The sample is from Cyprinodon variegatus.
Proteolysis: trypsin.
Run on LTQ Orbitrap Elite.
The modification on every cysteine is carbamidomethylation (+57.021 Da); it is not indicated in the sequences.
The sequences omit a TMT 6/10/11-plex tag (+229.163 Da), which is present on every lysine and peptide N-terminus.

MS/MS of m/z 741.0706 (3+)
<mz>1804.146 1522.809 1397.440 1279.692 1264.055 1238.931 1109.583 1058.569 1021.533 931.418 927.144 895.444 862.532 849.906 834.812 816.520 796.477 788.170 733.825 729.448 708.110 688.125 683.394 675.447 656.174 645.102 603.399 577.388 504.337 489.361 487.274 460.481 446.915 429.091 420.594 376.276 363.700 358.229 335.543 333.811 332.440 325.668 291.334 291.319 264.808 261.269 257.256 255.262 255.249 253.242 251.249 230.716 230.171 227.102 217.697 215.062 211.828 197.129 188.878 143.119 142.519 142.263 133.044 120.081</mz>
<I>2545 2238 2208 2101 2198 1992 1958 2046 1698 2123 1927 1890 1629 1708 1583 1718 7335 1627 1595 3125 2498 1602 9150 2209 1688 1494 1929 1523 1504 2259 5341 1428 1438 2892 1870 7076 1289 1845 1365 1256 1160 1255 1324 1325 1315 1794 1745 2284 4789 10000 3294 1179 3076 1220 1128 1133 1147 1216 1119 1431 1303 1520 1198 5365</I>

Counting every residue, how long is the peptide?
15 residues.

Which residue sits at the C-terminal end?
Lysine (K)

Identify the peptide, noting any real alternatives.
1. QEPVLFDCSIAENIK | 99%

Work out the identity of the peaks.
683.394 = b4, 796.477 = b5, 376.276 = y1, 120.081 = immonium F, 487.274 = b2, 230.171 = whole tag, 489.361 = y2, 1058.569 = b7, 603.399 = y3, 358.229 = b1, 133.044 = immonium C(cam)